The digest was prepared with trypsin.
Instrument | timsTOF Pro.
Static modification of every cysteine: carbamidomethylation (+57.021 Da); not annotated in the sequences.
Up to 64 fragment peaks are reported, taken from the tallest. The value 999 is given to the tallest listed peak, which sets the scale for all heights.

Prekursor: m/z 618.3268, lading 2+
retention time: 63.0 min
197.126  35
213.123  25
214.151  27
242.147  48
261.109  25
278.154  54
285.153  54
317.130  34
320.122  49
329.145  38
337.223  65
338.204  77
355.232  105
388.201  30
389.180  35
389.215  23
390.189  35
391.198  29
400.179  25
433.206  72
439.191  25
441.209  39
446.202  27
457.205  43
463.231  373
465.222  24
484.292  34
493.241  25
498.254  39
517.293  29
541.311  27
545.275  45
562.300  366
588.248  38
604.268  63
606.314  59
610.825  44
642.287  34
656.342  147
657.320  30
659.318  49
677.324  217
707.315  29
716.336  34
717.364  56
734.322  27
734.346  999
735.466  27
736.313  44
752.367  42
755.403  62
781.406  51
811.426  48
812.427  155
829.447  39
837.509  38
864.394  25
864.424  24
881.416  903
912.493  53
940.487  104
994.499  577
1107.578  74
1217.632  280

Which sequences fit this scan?
QLLFGDVGQMK - almost certain, 99%

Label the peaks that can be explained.
a2 at 214.15 | b2 at 242.15 | y2 at 278.15 | int VGQ at 285.15 | int FGD at 320.12 | int GDVG at 329.15 | b3-H2O at 337.22 | b3-NH3 at 338.20 | b3 at 355.23 | y3-H2O at 388.20 | y3-NH3 at 389.18 | int DVGQ at 400.18 | int LFGD at 433.21 | y8++ at 441.21 | y4-NH3 at 446.20 | y4 at 463.23 | b4-H2O at 484.29 | b5-H2O at 541.31 | y5-NH3 at 545.28 | y5 at 562.30 | b6-H2O at 656.34 | b6-NH3 at 657.32 | y6-H2O at 659.32 | y6 at 677.32 | y7-H2O at 716.34 | y7 at 734.35 | b7-H2O at 755.40 | b8-H2O at 812.43 | y8-NH3 at 864.39 | y8 at 881.42 | b9-H2O at 940.49 | y9 at 994.50 | y10 at 1107.58

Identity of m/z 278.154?
m/z 278.154 = y2; the last 2 residues (MK), charge 1+.

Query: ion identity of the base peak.
At m/z 734.346 the ion is y7, which denotes the last 7 residues (GDVGQMK), charge 1+.

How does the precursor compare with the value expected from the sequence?
The error is +0.9 ppm, given a calculated m/z of 618.3263.

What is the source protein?
Fibrinogen alpha chain (fga, A0A6P6JKQ0, Carassius auratus), residues 244 to 254 (other genes whose proteins hold it: 7).